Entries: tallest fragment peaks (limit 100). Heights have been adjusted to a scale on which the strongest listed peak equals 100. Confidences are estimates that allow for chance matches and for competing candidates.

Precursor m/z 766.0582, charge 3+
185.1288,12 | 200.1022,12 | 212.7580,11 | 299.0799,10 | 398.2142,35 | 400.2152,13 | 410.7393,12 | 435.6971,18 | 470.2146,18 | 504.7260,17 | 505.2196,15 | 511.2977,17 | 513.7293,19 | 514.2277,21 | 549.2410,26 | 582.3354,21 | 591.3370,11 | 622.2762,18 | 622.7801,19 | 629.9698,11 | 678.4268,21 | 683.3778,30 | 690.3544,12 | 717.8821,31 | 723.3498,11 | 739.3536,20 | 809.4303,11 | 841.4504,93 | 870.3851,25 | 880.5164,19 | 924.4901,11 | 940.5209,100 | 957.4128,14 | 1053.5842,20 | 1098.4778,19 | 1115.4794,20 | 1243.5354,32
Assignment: ALQHM[Oxidation]AAMSSAQIVSATAIHNK
Estimated probability: 0.75
Alternative assignments: ALQHMAAM[Oxidation]SSAQIVSATAIHNK, 0.25
Localization is not certain.
Protein: Transcriptional enhancer factor TEF-1 (Tead1, P30051) | Protein's organism: Mus musculus | Neutral mass: 2295.153 Da
Ion assignments for the first candidate: 185.1288 is b2 | 200.1022 is internal AQ | 398.2142 is y3 | 400.2152 is internal SAQI | 435.6971 is b8 2+ | 470.2146 is b9-H2O 2+ | 511.2977 is y4 | 513.7293 is b10-H2O 2+ | 514.2277 is b10-NH3 2+ | 549.2410 is b11-H2O 2+ | 582.3354 is y5 | 591.3370 is y11 2+ | 622.2762 is b12 2+ | 622.7801 is b12 2+ 13C | 683.3778 is y6 | 739.3536 is b7 | 841.4504 is y8 | 870.3851 is b8 | 940.5209 is y9 | 957.4128 is b9 | 1053.5842 is y10 | 1098.4778 is b11-NH3 | 1115.4794 is b11 | 1243.5354 is b12

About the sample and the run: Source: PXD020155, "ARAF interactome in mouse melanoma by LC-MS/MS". Organism(s): Mus musculus. Recorded for this sample: strain: NRAS-mutated mouse melanoma cells; material: cultured melanoma cells; medium: HAM F-12 with 10% fetal bovine serum; extract: anti-ARAF immunoprecipitation, on-bead tryptic digest. Proteins were proteolysed with trypsin. These are HCD spectra acquired on Q Exactive HF-X.